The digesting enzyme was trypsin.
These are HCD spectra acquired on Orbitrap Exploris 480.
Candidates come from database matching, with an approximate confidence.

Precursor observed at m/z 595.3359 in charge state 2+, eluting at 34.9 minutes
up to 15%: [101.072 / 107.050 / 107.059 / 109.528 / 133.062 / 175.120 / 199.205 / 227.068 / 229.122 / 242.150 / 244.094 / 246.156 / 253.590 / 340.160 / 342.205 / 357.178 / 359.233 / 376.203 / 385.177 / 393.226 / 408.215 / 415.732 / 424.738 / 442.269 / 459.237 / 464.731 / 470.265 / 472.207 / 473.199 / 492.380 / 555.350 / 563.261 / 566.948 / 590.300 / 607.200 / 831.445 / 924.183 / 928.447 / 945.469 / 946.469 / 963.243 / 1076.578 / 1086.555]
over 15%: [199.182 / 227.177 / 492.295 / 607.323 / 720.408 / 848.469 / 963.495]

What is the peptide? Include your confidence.
LLDQLDVFAR (confidence 99%)

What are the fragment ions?
y1 175.120
y2 246.156
y3 393.226
y4 492.295
y5 607.323
y6 720.408
y7 848.469
y7²⁺ 424.738
y8 963.495
y9 1076.578
b2 227.177
b3 342.205
b4 470.265
y3-NH3 376.203
y5-NH3 590.300
y7-NH3 831.445
y7-H2O²⁺ 415.732
y8-NH3 946.469
a2 199.182
a4 442.269
internal LD 229.122
internal QL 242.150
internal DQ 244.094
internal LDQ 357.178
internal DQLD 472.207
Q immonium 101.072

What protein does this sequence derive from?
[Fe-S]-binding protein (C3Y92_18630, A0A4P6HPV4, Solidesulfovibrio carbinolicus), residues 314 to 323.

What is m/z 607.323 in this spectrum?
Identity of m/z 607.323: y5 - the last 5 residues (DVFAR), charge 1+.

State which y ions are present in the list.
y1, y2, y3, y4, y5, y6, y7, y8 and y9.

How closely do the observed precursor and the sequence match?
Calculated m/z 595.3324 implies an error of +5.9 ppm.